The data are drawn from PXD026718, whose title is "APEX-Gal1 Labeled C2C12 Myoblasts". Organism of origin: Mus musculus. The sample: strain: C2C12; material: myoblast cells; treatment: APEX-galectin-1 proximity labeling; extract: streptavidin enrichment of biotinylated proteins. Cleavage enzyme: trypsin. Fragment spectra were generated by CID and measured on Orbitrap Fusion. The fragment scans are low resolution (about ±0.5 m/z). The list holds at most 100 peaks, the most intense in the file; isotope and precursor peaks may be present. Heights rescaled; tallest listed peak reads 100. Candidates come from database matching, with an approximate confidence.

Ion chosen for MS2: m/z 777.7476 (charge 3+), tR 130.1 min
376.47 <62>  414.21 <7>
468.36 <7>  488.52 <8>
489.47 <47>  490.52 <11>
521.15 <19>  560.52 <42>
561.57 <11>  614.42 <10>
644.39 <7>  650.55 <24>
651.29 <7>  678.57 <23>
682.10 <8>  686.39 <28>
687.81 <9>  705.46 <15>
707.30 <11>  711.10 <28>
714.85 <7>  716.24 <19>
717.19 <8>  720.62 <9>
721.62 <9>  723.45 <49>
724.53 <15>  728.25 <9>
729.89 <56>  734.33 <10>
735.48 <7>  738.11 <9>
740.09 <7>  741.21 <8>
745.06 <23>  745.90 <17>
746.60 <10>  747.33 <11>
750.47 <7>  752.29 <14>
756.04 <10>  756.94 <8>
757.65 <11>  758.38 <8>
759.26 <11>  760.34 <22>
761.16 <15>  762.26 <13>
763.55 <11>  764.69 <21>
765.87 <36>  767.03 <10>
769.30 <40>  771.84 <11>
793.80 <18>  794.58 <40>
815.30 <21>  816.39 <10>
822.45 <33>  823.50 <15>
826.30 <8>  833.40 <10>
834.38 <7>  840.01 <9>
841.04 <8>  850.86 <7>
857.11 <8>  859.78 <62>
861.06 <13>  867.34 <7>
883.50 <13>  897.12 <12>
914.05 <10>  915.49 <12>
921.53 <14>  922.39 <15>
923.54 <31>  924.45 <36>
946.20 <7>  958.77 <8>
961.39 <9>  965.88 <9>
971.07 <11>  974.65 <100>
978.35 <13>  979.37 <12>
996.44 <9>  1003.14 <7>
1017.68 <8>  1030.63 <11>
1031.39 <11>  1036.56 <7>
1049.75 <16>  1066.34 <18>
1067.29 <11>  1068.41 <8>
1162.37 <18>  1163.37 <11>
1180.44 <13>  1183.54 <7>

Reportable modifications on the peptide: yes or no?
Yes, the peptide bears carbamidomethylation on C11 and a TMT 6/10/11-plex tag on K19.

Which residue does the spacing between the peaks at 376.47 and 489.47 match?
The gap is 113.00, which matches leucine or isoleucine (L/I), residue mass 113.08.

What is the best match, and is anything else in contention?
1) VTALTQMESAC[Carbamidomethyl]VTIHEALK[TMT6plex] (0.99)

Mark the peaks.
y1 at 376.47, y2 at 489.47, y3 at 560.52, y9++ at 650.55, y11++ at 729.89, y13++ at 859.78, y14++ at 923.54, y16++ at 1030.63, y17++ at 1066.34, b6 at 614.42, b5-H2O at 468.36, y2 13C at 490.52, y3 13C at 561.57

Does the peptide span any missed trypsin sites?
Zero missed sites.

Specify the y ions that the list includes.
y1, y2, y3, y9, y11, y13, y14, y16 and y17.

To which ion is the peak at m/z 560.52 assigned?
m/z 560.52 is due to y3, that is, the last 3 residues (ALK), charge 1+.

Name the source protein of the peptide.
Transmembrane emp24 domain-containing protein 3 (Tmed3, Q78IS1), residues 138 to 156.